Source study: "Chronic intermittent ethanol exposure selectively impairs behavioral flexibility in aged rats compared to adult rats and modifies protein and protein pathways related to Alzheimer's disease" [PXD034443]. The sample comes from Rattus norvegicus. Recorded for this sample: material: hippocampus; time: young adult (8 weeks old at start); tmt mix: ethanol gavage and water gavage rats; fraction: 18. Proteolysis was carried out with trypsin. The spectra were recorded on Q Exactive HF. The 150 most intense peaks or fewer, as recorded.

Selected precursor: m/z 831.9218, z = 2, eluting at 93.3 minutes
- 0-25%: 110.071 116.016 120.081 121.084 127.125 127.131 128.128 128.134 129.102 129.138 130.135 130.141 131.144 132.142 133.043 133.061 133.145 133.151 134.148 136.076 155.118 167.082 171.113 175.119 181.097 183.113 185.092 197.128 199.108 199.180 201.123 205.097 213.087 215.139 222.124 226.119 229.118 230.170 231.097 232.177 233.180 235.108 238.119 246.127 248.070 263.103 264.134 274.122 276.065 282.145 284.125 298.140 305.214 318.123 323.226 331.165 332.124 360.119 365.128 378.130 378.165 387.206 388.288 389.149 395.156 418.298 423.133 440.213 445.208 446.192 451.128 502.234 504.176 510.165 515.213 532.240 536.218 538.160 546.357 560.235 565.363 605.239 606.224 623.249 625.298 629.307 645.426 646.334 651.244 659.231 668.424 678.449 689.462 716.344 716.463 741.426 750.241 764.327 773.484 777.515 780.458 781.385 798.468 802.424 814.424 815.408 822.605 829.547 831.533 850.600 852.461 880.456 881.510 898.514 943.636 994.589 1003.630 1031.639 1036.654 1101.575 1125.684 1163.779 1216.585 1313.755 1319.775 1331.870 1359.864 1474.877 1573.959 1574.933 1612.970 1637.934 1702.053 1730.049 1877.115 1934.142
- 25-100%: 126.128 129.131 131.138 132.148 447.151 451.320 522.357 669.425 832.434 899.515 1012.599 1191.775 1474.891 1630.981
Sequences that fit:
1. DFDC(cam)IITEFAK(tmtpro)	99%
Mods: carbamidomethylation on C4 and a TMTpro tag on K11 | Monoisotopic mass: 1661.8295 Da | Source protein: Leucine-rich glioma-inactivated protein 1 (Lgi1, Q8K4Y5) | Position in protein: 218-228 | Organism: Rattus norvegicus | Order not fixed by the main ion series: D1-F2
Marked peaks: y(5) 899.515, y(3) 669.425, y(1) 451.320, y(2) 522.357, y(6) 1012.599, tag reporter 132.148, tag reporter 131.138, tag reporter 126.128, tag reporter 129.131, tag reporter 128.134, tag reporter 127.131, b(2) 263.103, tag reporter 127.125, tag reporter 131.144, y(4) 798.468, tag reporter 130.141, a(2) 235.108, tag reporter 130.135, tag reporter 132.142, Imm-F 120.081, b(3) 378.130, Imm-C(cam) 133.043, tag reporter 133.151, b(4) 538.160, tag reporter 133.145, tag reporter 129.138, tag reporter 128.128, tag reporter 134.148, intact tag 305.214, b(5) 651.244, int DC(cam)I 389.149, a(4) 510.165, int FDC(cam) 423.133, a(5) 623.249, y(4)-18 780.458, y(7) 1125.684, y(6)-18 994.589, b(3)-18 360.119, y(5)-18 881.510, int DC(cam)II 502.234, int C(cam)II 387.206, int TEF 378.165, int FDC(cam)I 536.218, Imm-F isotope 121.084, b(6) 764.327